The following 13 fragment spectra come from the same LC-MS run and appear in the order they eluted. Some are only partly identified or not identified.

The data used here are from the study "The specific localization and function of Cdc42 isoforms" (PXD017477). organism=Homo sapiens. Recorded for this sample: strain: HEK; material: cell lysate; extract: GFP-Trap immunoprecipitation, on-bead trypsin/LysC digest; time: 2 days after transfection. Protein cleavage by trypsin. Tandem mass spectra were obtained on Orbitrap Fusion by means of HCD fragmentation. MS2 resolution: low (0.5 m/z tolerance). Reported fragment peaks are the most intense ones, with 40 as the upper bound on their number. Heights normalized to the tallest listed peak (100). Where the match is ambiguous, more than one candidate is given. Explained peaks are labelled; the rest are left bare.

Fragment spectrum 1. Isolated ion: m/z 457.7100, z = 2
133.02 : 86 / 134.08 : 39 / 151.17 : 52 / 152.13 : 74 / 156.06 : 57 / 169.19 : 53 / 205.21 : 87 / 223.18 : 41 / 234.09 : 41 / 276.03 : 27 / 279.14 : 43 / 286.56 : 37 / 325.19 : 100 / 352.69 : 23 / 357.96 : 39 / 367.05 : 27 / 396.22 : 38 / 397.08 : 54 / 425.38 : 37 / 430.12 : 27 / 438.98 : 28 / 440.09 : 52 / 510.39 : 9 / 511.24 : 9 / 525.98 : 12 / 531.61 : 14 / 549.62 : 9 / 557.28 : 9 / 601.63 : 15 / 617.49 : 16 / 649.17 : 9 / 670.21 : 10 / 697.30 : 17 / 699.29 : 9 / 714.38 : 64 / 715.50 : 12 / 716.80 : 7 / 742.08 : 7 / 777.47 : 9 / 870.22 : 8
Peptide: no confident match

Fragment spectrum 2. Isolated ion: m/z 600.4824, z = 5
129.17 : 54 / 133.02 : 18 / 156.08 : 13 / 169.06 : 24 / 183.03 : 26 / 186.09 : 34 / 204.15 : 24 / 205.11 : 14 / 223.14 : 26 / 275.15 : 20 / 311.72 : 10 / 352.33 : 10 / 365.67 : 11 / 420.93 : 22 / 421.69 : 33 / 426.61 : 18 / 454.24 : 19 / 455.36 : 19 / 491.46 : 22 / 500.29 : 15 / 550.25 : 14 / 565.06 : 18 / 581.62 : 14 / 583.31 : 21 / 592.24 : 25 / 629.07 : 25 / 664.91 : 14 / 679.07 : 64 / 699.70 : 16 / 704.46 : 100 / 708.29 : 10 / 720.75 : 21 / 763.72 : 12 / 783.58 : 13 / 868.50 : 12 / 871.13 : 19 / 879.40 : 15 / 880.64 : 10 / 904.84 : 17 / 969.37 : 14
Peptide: none found

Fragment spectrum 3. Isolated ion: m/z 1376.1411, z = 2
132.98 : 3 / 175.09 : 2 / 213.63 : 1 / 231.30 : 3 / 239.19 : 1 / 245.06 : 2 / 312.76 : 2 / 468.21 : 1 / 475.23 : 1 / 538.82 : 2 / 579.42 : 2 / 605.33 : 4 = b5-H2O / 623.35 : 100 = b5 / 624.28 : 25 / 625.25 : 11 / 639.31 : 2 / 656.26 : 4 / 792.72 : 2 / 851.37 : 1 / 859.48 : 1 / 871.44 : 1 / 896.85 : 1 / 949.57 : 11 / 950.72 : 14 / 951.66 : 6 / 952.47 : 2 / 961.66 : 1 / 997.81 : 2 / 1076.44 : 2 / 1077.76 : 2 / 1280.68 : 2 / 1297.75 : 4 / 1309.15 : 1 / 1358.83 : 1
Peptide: HEQIDQPQDVNSFAGGHPGLFQDSK (0.60) or another sequence or form (0.40)

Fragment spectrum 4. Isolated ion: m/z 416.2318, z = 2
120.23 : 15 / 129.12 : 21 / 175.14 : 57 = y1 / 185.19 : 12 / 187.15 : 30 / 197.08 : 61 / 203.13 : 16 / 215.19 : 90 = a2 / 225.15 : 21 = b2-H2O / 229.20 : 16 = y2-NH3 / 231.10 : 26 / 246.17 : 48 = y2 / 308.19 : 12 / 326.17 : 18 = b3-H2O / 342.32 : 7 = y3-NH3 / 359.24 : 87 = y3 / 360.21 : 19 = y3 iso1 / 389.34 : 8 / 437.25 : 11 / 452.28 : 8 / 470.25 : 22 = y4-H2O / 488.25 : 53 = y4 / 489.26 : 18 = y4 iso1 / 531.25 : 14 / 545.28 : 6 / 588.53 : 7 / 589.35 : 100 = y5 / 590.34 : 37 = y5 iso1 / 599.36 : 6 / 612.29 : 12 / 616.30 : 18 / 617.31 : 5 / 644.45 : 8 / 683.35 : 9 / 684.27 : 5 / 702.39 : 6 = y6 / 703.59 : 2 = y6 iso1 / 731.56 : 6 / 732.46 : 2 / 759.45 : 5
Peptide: ELTELAR (0.90)
Elemental formula: C35H62N10O13

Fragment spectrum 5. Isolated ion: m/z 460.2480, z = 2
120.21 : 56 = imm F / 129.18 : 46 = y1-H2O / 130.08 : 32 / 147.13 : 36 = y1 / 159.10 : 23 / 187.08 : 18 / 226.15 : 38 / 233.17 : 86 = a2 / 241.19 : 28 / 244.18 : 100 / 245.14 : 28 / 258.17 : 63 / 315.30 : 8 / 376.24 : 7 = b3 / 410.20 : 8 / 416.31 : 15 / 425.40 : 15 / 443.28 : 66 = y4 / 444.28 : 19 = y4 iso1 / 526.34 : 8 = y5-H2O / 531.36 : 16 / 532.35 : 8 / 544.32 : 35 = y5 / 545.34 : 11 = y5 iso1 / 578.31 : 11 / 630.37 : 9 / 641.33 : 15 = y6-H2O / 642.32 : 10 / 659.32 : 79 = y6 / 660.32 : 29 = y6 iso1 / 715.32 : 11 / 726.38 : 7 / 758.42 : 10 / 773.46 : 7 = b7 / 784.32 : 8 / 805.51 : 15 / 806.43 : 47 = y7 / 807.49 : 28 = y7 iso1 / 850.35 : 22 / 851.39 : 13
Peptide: LFDTPQAK (0.95)
Elemental formula: C42H66N10O13

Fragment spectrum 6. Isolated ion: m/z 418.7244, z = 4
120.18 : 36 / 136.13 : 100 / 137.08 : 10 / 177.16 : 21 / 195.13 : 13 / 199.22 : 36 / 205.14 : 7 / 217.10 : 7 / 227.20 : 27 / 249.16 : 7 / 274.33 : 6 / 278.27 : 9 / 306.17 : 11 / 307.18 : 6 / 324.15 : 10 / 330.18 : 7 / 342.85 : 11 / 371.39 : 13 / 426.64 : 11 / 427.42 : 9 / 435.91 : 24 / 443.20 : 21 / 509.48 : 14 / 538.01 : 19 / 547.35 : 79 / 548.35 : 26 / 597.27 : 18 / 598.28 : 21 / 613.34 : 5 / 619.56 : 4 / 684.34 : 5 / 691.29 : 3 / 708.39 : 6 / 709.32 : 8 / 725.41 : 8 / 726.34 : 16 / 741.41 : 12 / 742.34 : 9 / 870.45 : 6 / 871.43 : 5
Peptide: unassigned

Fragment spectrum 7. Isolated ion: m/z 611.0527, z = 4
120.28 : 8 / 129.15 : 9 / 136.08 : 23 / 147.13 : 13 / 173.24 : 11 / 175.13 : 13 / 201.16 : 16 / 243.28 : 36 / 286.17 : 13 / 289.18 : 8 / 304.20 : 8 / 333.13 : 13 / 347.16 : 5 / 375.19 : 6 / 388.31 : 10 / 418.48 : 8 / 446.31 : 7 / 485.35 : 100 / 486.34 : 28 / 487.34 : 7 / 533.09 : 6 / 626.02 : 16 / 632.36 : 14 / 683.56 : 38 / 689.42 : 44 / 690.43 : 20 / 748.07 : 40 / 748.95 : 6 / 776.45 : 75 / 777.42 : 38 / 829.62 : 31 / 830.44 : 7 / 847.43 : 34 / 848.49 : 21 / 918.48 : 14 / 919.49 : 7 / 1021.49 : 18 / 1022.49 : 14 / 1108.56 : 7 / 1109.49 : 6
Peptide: no peptide assigned

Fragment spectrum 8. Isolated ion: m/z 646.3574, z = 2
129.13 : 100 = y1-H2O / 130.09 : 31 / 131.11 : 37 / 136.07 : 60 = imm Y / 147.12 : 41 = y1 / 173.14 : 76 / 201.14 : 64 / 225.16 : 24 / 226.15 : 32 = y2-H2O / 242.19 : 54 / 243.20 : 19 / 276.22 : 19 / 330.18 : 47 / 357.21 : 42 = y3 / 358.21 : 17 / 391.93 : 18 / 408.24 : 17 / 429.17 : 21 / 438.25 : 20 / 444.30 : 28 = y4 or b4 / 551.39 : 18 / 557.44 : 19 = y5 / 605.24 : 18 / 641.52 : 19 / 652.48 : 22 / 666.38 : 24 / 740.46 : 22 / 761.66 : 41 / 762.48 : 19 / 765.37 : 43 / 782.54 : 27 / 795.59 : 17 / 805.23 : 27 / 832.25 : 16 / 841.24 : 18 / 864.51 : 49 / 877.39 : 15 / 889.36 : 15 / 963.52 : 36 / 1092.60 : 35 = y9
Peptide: AQLMQYLSLPK (0.60) or another sequence or form (0.40)

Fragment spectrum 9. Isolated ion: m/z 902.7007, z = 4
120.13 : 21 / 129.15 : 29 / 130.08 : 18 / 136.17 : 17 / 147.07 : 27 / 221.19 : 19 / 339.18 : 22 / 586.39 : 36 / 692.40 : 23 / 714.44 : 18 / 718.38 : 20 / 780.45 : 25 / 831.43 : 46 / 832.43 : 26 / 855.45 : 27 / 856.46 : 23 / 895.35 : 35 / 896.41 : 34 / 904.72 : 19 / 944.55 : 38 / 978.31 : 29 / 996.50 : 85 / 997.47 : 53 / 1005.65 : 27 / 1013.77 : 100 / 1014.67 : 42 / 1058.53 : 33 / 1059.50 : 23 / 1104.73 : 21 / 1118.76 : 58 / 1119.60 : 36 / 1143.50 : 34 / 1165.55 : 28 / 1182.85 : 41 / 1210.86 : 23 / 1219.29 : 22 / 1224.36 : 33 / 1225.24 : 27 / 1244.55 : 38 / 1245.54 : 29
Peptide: unknown

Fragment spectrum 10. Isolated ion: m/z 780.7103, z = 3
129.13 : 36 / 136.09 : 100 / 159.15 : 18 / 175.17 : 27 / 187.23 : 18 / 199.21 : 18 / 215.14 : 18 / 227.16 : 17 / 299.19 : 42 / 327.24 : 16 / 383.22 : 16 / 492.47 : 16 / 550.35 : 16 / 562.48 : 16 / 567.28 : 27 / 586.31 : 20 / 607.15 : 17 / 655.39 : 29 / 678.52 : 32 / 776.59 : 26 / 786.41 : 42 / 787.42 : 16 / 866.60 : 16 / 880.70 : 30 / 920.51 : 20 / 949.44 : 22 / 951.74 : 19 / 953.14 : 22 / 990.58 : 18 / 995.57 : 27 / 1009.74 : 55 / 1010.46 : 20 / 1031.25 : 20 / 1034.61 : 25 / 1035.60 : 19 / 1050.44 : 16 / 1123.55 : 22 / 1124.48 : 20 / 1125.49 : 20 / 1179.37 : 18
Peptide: no peptide assigned

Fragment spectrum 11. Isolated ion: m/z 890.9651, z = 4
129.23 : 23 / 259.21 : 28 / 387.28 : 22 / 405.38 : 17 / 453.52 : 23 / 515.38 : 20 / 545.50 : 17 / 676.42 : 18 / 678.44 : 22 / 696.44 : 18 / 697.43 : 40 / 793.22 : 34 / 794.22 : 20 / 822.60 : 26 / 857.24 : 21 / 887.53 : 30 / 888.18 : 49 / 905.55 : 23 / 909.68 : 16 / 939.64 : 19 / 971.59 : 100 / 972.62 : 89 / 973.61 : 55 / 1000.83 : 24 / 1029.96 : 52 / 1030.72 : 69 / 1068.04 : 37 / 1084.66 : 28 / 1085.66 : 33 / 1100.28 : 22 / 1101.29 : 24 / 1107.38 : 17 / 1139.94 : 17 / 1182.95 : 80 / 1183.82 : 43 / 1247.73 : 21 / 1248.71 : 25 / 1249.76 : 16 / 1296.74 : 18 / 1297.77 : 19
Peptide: unknown

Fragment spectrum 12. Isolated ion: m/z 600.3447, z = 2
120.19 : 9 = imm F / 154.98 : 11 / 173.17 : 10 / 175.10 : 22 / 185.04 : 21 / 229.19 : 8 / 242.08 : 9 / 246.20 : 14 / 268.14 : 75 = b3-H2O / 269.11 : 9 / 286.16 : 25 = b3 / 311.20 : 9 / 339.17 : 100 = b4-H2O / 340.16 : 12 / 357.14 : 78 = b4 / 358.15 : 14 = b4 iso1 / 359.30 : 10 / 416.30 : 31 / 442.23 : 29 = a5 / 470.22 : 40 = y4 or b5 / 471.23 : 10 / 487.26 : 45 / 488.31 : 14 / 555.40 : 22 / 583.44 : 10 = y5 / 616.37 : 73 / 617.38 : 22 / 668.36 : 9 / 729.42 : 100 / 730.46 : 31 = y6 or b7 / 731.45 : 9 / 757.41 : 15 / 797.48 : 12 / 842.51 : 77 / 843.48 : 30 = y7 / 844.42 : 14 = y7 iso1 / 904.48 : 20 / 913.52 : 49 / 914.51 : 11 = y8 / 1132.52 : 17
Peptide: GEVALFLVSHK (0.50) or EVKVAPSELAR picked at isotope +1 (0.25) or another sequence or form (0.25)
The evidence is split between these peptides.

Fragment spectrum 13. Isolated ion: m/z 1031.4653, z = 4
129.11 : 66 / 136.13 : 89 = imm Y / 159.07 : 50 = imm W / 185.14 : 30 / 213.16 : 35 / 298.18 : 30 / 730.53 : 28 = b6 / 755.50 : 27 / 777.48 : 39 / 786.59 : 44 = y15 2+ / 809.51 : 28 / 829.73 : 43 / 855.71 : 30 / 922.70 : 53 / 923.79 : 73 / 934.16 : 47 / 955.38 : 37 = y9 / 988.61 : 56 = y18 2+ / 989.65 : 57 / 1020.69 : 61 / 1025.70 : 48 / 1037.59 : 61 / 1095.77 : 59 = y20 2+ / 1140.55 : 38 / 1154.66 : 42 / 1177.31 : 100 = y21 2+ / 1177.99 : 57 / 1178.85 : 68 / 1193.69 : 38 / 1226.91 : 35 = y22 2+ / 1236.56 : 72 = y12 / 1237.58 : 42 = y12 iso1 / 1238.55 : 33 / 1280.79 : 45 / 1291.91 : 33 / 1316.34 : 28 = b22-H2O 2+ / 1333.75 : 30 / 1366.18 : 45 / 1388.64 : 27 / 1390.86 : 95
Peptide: NNKPLYSFEDNADYVYDVMWSPTHPALFACVDGMGR (0.90)